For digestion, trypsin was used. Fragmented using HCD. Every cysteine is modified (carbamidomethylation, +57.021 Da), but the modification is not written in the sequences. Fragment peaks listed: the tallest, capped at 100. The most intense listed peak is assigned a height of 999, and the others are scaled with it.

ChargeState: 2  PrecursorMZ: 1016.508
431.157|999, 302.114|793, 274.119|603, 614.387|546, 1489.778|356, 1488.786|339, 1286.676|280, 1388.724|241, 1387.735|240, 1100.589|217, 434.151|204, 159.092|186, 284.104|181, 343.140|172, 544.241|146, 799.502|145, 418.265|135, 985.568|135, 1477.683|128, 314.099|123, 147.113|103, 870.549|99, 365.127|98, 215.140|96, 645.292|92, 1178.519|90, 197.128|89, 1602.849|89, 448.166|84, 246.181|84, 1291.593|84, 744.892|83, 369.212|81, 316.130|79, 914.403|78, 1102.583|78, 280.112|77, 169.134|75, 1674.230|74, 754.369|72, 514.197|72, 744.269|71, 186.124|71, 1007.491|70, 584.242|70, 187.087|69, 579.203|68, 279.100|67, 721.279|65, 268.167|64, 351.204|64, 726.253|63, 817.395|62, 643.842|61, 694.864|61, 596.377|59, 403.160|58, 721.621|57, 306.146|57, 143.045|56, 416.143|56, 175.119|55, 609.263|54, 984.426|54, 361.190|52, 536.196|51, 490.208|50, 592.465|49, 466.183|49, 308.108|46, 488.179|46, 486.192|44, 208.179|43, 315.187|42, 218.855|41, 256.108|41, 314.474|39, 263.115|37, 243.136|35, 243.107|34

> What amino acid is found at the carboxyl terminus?
Lysine [K].

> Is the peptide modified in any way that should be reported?
No.

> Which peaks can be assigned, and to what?
147.113 -> y1, 246.181 -> y2, 418.265 -> y4, 614.387 -> y6, 799.502 -> y8, 870.549 -> y9, 985.568 -> y10, 1100.589 -> y11, 1286.676 -> y12, 643.842 -> y12++, 1387.735 -> y13, 744.892 -> y14++, 302.114 -> b2, 431.157 -> b3, 544.241 -> b4, 645.292 -> b5, 596.377 -> y6-H2O, 284.104 -> b2-H2O, 914.403 -> b7-H2O, 274.119 -> a2, 403.160 -> a3, 1007.491 -> precursor-H2O++, 169.134 -> int. PV-CO, 186.124 -> int. GK, 197.128 -> int. PV, 215.140 -> int. IT, 243.136 -> int. EI, 268.167 -> int. PVA, 316.130 -> int. WE, 369.212 -> int. PVAT, 488.179 -> int. WDDA, 159.092 -> Imm-W

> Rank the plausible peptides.
DWEITTWDDAGKPVATVK
Confidence: very strong, 99%
Other possibilities: none

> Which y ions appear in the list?
y1, y2, y4, y6, y8, y9, y10, y11, y12, y13 and y14.

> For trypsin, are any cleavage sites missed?
There are none.